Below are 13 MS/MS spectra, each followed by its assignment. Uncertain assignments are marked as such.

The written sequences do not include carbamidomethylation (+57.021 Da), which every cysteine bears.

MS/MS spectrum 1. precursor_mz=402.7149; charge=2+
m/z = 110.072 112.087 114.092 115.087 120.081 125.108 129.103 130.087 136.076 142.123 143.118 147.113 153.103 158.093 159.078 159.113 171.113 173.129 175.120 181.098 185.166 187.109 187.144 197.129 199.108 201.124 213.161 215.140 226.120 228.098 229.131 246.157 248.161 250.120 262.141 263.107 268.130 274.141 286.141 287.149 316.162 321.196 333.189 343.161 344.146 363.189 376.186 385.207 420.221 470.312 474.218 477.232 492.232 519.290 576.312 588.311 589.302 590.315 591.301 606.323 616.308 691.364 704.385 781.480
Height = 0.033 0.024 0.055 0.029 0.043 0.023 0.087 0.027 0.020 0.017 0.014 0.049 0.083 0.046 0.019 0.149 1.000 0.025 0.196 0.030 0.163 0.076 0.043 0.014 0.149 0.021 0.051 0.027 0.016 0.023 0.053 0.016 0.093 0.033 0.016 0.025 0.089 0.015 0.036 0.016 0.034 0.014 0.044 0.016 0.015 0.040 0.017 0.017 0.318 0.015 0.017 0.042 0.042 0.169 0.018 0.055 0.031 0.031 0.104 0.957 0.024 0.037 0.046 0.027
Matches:
1. (+42.01)-GVSVSSAR (more likely than not, 80%)
Annotated peaks:
a2+: 171.113
y6+: 606.323
y4+: 420.221
y1+: 175.120
y5+: 519.290
int VS-CO: 159.113
b2+: 199.108
b3-H2O+: 268.130
int VS: 187.109
y6-H2O+: 588.311
y2-NH3+: 229.131
y1-NH3+: 158.093
y3+: 333.189
b3+: 286.141
y3-NH3+: 316.162
y6-NH3+: 589.302
b2-H2O+: 181.098
imm. R-NH3: 112.087
int SA: 159.078
b4+: 385.207
y2+: 246.157
int SVS: 274.141

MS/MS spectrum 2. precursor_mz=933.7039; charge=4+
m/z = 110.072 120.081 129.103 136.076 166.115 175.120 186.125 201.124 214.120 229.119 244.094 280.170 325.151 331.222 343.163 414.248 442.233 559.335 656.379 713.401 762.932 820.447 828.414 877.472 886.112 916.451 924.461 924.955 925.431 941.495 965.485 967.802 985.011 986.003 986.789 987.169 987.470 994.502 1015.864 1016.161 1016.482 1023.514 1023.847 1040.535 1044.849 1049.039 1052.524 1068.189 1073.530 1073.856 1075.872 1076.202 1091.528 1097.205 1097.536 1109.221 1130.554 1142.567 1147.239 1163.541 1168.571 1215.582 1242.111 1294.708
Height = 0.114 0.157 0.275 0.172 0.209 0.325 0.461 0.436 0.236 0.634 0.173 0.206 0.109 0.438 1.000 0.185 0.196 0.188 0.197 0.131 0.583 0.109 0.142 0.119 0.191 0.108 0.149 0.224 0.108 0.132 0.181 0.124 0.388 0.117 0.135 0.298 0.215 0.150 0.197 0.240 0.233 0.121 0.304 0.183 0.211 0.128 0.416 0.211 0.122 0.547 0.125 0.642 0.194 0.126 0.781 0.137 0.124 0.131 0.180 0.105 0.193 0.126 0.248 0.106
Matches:
1. VENVASSSGPM(+15.99)RW(+31.99)WQSQNDVNPVSLQLDLDRR (less likely, 30%)
2. VENVASSSGPM(+15.99)RWW(+31.99)QSQNDVNPVSLQLDLDRR (less likely, 30%)
3. VENVASSSGPMRW(+31.99)W(+15.99)QSQNDVNPVSLQLDLDRR (less likely, 25%)
Too few site-determining ions to place the modification firmly.
Annotated peaks for the first candidate:
b3+: 343.163
y28+++: 1097.536
b2+: 229.119
y13++: 762.932
y27+++: 1073.856
int NV-CO: 186.125
y2+: 331.222
a2+: 201.124
y17++: 985.011
y1+: 175.120
y20-H2O++: 1242.111
int NV: 214.120
y26+++: 1044.849
y2++: 166.115
y4++: 280.170
y11++: 656.379
b4+: 442.233
y30+++: 1168.571
y4+: 559.335
y18-NH3++: 1040.535
int EN: 244.094
y16++: 941.495
y12++: 713.401
y18++: 1049.039
y23+++: 967.802
y29+++: 1130.554
y15++: 877.472
b3-H2O+: 325.151
y14++: 820.447
y11-NH3+: 1294.708

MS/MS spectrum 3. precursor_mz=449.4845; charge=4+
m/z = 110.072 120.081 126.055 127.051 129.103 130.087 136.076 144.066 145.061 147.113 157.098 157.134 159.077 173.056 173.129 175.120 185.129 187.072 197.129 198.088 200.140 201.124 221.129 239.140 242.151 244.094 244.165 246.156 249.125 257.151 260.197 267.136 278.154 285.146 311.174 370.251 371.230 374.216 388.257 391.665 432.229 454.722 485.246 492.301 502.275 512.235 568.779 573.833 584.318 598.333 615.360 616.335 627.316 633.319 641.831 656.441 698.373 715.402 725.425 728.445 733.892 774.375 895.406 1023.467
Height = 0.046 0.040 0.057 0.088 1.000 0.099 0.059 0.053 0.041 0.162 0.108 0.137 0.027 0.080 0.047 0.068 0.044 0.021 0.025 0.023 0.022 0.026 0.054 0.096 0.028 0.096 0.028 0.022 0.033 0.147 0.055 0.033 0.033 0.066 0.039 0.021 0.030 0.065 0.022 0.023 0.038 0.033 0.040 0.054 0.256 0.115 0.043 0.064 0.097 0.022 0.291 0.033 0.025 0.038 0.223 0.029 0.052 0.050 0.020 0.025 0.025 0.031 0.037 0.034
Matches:
1. GVGDAIN(+0.98)NGRDHSIQIK (more likely than not, 80%)
2. GVGDAINN(+0.98)GRDHSIQIK (less likely, 15%)
Too few site-determining ions to place the modification firmly.
Annotated peaks for the first candidate:
a2+: 129.103
y11++: 641.831
y1+: 147.113
int AI-CO: 157.134
b2+: 157.098
y1-NH3+: 130.087
y10++: 584.318
int GDA: 244.094
int GD: 173.056
y2+: 260.197
y12++: 698.373
int SI-CO: 173.129
imm. H: 110.072
int AI: 185.129
int GD-CO: 145.061
y11-NH3++: 633.319
y3-NH3+: 371.230
int IQ: 242.151
int DA-CO: 159.077
int SI: 201.124
y13++: 733.892
y3+: 388.257
int DA: 187.072

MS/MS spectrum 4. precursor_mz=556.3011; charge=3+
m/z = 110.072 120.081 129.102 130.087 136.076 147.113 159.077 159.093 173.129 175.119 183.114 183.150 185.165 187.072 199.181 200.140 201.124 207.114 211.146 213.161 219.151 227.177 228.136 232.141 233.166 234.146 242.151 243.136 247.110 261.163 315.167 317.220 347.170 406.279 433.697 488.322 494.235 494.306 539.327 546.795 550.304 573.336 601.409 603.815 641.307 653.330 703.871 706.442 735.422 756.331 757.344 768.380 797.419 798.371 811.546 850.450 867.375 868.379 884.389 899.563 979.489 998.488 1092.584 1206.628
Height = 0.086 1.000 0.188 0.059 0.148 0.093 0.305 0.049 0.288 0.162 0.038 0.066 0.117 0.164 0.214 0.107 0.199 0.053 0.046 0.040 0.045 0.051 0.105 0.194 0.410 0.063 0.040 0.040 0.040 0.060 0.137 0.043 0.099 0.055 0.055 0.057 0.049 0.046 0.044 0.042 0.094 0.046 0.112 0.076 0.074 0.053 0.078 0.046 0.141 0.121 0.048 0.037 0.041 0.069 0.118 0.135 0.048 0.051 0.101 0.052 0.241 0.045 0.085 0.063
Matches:
1. FISLNIEDGKLM(+31.99)VR (highly likely, 90%)
Annotated peaks:
imm. F: 120.081
a2+: 233.166
y8+: 979.489
y1+: 175.119
y6+: 735.422
int SLN: 315.167
y7+: 850.450
y4+: 550.304
y9+: 1092.584
y12++: 703.871
y10++: 603.815
y10+: 1206.628
b2+: 261.163
y9++: 546.795

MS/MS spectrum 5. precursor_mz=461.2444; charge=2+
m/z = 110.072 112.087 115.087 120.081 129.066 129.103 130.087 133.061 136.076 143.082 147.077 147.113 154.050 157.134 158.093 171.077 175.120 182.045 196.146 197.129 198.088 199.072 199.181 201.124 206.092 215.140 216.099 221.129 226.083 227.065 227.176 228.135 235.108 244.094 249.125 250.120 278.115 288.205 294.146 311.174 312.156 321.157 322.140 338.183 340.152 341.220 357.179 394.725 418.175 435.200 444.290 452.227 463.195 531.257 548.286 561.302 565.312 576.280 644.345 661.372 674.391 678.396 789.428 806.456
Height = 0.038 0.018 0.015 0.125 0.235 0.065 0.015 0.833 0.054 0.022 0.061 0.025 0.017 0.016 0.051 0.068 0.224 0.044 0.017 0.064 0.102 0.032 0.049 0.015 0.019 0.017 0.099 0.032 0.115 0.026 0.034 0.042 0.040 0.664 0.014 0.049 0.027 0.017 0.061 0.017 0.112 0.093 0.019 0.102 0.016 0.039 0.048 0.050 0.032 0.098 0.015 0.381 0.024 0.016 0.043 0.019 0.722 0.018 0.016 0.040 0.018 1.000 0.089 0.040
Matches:
1. N(+0.98)QLLNYR (highly likely, 95%)
Annotated peaks:
y5+: 678.396
y4+: 565.312
b2+: 244.094
y3+: 452.227
y1+: 175.120
b2-H2O+: 226.083
y2+: 338.183
a2+: 216.099
y3-NH3+: 435.200
y2-NH3+: 321.157
y6-NH3+: 789.428
imm. Y: 136.076
y1-NH3+: 158.093
int NY-CO: 250.120
int LL-CO: 199.181
b3+: 357.179
y4-NH3+: 548.286
int LN: 228.135
y6+: 806.456
y5-NH3+: 661.372
int LLN: 341.220
int LL: 227.176
int NY: 278.115
b2-NH3+: 227.065
imm. R-NH3: 112.087
b3-NH3+: 340.152

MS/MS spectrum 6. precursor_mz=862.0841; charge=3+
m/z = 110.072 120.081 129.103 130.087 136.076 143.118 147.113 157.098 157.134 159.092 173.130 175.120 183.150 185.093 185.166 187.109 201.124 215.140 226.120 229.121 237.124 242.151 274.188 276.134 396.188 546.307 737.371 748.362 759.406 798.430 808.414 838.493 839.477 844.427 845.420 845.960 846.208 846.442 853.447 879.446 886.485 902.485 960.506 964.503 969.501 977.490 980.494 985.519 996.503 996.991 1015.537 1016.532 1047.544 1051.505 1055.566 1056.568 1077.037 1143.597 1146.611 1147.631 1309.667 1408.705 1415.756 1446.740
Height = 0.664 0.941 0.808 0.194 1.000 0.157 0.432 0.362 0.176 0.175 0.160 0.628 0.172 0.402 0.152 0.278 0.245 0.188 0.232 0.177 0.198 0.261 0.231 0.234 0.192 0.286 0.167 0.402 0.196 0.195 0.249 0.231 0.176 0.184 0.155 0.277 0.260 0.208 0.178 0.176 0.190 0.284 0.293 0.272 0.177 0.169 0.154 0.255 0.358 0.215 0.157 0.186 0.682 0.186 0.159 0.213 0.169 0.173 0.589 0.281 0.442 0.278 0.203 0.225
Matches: no peptide assigned

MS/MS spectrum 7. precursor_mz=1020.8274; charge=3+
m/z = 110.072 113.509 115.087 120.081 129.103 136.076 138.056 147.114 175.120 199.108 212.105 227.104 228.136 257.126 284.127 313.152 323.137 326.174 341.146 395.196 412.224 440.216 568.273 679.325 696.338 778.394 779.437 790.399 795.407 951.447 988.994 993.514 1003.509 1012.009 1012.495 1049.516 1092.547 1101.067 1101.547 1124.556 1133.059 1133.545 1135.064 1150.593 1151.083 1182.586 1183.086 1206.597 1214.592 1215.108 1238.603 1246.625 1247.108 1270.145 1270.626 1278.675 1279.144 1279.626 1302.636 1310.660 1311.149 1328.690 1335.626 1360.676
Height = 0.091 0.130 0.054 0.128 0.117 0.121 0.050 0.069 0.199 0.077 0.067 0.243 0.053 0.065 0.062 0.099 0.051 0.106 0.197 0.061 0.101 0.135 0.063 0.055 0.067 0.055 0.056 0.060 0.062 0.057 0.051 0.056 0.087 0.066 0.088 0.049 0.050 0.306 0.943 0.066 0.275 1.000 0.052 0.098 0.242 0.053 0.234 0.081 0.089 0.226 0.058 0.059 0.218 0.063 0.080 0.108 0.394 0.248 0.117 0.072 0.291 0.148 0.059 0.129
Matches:
1. GGPEVQQVPAGERPLWFICSGM(+15.99)GTQ(+0.98)WR (about even, 40%)
2. GGPEVQQVPAGERPLW(+15.99)FICSGMGTQ(+0.98)WR (less likely, 15%)
3. GGPEVQQVPAGERPLWFICSGMGTQ(+0.98)W(+15.99)R (less likely, 15%)
Too few site-determining ions to place the modification firmly.
Annotated peaks for the first candidate:
b21++: 1133.545
y22++: 1311.149
y20-CH4SO++: 1151.083
y20++: 1183.086
y21-CH4SO++: 1215.108
y21++: 1247.108
y1+: 175.120
b4+: 341.146
b5+: 440.216
y23++: 1360.676
imm. F: 120.081
y22-NH3++: 1302.636
int PEV: 326.174
a5+: 412.224
a4+: 313.152
b11-NH3+: 1003.509
b7+: 696.338
b3+: 212.105
b21-H2O++: 1124.556
b6+: 568.273
int GPE: 284.127
b8+: 795.407
y21-NH3++: 1238.603
b8-NH3+: 778.394
b4-H2O+: 323.137

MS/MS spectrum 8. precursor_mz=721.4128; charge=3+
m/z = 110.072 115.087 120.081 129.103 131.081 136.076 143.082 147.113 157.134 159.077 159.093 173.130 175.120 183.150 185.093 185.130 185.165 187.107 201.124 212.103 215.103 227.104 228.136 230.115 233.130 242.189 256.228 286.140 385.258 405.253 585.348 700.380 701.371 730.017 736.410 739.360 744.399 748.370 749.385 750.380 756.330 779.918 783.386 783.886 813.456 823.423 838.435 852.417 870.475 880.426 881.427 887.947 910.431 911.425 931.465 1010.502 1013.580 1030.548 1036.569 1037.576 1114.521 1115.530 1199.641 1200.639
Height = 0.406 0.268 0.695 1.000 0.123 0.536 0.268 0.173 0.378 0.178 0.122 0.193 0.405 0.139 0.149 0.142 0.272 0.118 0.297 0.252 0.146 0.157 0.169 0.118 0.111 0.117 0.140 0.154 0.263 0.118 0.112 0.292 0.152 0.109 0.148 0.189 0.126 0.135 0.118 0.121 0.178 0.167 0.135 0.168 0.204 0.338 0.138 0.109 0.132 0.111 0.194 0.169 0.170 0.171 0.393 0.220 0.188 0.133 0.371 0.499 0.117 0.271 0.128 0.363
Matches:
1. IVPLENGEVVVSLIN(+0.98)GRPGAK (highly likely, 85%)
Annotated peaks:
y1-H2O+: 129.103
y2-NH3+: 201.124
y7+: 700.380
a2+: 185.165
y8+: 813.456
y10+: 1013.580
y1+: 147.113
y17++: 870.475
y6+: 585.348

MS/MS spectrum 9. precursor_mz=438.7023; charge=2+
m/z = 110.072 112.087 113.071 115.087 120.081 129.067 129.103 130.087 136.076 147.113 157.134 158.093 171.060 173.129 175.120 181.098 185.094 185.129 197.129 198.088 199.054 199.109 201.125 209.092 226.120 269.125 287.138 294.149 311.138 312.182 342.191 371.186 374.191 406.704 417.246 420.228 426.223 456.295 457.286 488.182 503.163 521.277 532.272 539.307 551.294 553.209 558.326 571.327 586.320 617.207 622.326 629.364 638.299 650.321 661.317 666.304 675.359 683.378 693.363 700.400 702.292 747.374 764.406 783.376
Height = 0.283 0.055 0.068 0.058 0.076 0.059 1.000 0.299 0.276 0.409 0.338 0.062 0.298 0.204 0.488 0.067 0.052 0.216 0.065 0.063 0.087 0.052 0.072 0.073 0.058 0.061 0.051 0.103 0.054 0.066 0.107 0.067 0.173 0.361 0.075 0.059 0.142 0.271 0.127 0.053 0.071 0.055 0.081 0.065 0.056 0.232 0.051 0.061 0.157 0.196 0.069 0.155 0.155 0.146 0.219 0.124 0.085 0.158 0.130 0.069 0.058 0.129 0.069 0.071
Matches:
1. (+42.01)-SDEENLK (about even, 40%)
Annotated peaks:
y1-H2O+: 129.103
y1+: 147.113
y1-NH3+: 130.087
b5+: 617.207
b4+: 503.163

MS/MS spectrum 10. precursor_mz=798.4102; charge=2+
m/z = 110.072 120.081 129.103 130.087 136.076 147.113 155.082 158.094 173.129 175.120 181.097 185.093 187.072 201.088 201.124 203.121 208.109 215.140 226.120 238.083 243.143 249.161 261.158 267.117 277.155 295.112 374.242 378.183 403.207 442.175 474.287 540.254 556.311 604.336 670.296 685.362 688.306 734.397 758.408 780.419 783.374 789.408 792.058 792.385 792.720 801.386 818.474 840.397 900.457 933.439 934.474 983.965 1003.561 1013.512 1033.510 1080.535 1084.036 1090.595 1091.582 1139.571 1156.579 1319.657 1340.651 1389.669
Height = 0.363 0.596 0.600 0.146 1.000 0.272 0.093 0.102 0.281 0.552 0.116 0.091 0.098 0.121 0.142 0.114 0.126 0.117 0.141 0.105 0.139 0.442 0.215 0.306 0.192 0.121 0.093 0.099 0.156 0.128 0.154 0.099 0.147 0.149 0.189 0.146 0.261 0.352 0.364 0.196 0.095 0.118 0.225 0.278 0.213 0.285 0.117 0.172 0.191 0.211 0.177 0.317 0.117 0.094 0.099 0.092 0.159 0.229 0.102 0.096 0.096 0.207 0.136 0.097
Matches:
1. YLYH(+15.99)GQTLETLGGK (highly likely, 90%)
Annotated peaks:
imm. Y: 136.076
y1-H2O+: 129.103
a2+: 249.161
imm. H: 110.072
y1+: 147.113
y3+: 261.158
y12+: 1319.657
b2+: 277.155
y6+: 604.336
y1-NH3+: 130.087
prec-H2O++: 789.408
y8+: 818.474
y10+: 1003.561
y11-NH3+: 1139.571
y11+: 1156.579
y4+: 374.242

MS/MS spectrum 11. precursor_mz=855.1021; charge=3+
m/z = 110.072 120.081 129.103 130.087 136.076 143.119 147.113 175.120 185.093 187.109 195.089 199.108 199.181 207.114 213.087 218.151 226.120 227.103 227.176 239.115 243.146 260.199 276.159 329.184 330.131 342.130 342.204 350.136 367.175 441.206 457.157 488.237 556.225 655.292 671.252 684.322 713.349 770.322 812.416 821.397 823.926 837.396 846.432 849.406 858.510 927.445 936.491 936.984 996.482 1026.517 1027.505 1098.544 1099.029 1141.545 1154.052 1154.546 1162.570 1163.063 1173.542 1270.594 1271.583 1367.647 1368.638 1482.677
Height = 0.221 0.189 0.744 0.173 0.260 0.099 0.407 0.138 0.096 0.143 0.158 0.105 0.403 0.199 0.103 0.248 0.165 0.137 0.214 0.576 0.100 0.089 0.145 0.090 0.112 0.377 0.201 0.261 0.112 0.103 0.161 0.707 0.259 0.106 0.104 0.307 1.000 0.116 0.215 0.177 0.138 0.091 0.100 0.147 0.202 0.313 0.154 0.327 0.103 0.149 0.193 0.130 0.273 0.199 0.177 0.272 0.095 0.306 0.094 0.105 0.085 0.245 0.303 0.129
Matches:
1. KAFDM(+31.99)ISQRSAGGRPGSGPQLGTGR (less likely, 35%)
Annotated peaks:
imm. F: 120.081
y11+: 1026.517
prec-NH3+++: 849.406
y1+: 175.120
y5-H2O++: 243.146
b16++: 846.432
b16-H2O++: 837.396

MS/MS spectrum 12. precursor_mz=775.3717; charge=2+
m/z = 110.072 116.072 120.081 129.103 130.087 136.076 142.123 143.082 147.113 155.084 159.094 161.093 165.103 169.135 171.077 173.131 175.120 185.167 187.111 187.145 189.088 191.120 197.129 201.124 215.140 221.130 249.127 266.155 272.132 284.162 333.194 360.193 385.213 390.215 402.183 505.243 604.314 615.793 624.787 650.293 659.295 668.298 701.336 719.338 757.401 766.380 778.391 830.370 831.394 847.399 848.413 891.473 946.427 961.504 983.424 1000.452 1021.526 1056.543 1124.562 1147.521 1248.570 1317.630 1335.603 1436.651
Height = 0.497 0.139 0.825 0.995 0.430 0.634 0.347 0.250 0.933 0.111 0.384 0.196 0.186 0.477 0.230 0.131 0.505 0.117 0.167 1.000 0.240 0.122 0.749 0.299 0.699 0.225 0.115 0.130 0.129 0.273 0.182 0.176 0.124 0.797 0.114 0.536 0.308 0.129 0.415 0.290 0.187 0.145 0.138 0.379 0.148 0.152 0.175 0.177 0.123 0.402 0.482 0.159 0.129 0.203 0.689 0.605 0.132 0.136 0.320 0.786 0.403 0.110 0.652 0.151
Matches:
1. ITSTFH(+15.99)QDVDGWK (highly likely, 90%)
Annotated peaks:
a2+: 187.145
y1-H2O+: 129.103
y1+: 147.113
imm. F: 120.081
y3+: 390.215
y9+: 1147.521
b2-H2O+: 197.129
b2+: 215.140
y8-NH3+: 983.424
y11+: 1335.603
y8+: 1000.452
y4+: 505.243
imm. H: 110.072
y1-NH3+: 130.087
y10++: 624.787
y10+: 1248.570
y7+: 847.399
imm. W: 159.094
y6+: 719.338
y5+: 604.314
b3-H2O+: 284.162
int TS: 189.088
int TS-H2O: 171.077
int TS-CO: 161.093
y11-H2O++: 659.295
y2+: 333.194
y7-NH3+: 830.370
y12+: 1436.651
y11++: 668.298
b8+: 946.427
b4-H2O+: 385.213

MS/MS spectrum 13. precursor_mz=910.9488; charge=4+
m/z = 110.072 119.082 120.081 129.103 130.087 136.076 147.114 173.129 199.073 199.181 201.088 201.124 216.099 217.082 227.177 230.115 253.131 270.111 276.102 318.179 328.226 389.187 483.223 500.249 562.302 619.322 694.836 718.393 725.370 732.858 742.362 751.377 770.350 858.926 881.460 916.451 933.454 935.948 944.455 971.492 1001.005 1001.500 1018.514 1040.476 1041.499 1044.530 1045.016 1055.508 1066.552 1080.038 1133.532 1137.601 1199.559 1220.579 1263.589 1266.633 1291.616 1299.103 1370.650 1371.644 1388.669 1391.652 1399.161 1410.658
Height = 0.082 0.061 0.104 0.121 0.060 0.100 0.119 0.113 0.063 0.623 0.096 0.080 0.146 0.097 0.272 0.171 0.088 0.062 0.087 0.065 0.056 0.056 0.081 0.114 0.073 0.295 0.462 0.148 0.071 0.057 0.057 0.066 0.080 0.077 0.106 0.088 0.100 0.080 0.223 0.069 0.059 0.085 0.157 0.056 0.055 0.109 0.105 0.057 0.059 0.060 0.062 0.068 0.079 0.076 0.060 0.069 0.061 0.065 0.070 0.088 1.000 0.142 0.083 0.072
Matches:
1. LITQM(+15.99)QLSLAESEASLGNTNIPASDHYVGPNGFK + a sodium ion in place of a proton (+21.982 Da) (site open) (highly likely, 90%)
Annotated peaks:
y13+: 1388.669
a2+: 199.181
y13++: 694.836
y6+: 619.322
b2+: 227.177
y18++: 944.455
int TQ: 230.115
y9+: 1018.514
y7+: 718.393
int NT: 216.099
y1-H2O+: 129.103
y1+: 147.114
int LS-CO: 173.129
y20++: 1044.530
y8+: 881.460
imm. F: 120.081
imm. Y: 136.076
int SE: 217.082
int EA: 201.088
y13-NH3+: 1371.644
int QM(+15.99): 276.102
y9-NH3+: 1001.500
y27++: 1399.161
imm. H: 110.072
int LS: 201.124
y18-NH3++: 935.948
y16++: 858.926
y11+: 1220.579
y5+: 562.302
y13-H2O+: 1370.650
b11+: 1266.633
y14++: 751.377
y25++: 1299.103
int SE-H2O: 199.073
y10+: 1133.532
y12+: 1291.616
y24++: 1263.589
y1-NH3+: 130.087
y21++: 1080.038
y19++: 1001.005
b3+: 328.226
int M(+15.99)QL: 389.187

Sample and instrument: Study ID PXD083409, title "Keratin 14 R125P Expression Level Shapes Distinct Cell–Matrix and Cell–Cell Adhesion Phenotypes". The sample material stems from Homo sapiens. Experimental condition: material: integrin adhesion complexes from keratinocytes; time: 72 h culture; extract: DTBP-crosslinked integrin adhesion complex isolation, in-gel trypsin digestion. The peptides come from proteins digested with trypsin. Instrument | Q Exactive HF.